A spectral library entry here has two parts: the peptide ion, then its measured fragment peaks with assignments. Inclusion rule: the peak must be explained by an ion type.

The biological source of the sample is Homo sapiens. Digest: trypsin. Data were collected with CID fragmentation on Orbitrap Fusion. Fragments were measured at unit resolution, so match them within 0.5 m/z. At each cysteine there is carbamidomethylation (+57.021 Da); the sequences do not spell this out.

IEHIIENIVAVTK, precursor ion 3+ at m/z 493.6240
248.2 ... 319 y2
347.2 ... 164 y3
368.4 ... 176 b6^2+
418.3 ... 819 y4
419.3 ... 160 y4 iso1
425.5 ... 213 b7^2+
517.4 ... 1000 y5
606.4 ... 187 b5
630.5 ... 122 y6
735.4 ... 256 b6
744.5 ... 157 y7
849.5 ... 765 b7
873.4 ... 139 y8
962.6 ... 306 b8
963.6 ... 238 b8 iso1
Chance of being right: 0.99